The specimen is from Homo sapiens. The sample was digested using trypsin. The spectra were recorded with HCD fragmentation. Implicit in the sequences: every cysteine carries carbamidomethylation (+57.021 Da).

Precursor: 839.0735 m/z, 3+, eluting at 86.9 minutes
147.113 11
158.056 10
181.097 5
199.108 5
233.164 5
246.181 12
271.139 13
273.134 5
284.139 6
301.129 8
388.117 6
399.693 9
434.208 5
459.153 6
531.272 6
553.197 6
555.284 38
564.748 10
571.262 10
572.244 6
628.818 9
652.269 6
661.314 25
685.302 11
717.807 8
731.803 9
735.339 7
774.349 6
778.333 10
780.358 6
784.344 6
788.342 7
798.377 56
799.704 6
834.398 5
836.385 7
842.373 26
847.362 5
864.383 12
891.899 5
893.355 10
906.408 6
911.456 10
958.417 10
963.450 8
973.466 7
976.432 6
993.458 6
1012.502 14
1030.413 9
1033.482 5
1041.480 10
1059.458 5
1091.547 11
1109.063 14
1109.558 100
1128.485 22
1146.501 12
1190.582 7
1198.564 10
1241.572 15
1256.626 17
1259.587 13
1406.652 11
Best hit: (carb)-NLYHNLCTSLFPTIHGNDEVK (0.99)
Mods: carbamylation on the N-terminus | Elemental formula: C110H167N31O35S | Monoisotopic mass: 2514.1962 Da | Mass error: +1.0 ppm | Share of listed intensity explained: 57% | Bond coverage: 15 of 20 | From protein: DNA replication licensing factor MCM6 (MCM6, Q14566) | Protein positions: 345-365
Fragment matches: y1 at 147.113, y2 at 246.181, y6 at 661.314, y8 at 911.456, y9 at 1012.502, y10 at 1109.558, y10++ at 555.284, y11 at 1256.626, y11++ at 628.818, b1 at 158.056, b2 at 271.139, b4 at 571.262, b5 at 685.302, b6++ at 399.693, b7 at 958.417, b8 at 1059.458, b9 at 1146.501, b10 at 1259.587, b11 at 1406.652, y7-H2O at 780.358, y10-H2O at 1091.547, b9-H2O at 1128.485, b9-H2O++ at 564.748, b10-H2O at 1241.572, int(PT-H2O) at 181.097, int(PT) at 199.108, int(YH-CO) at 273.134, int(YH) at 301.129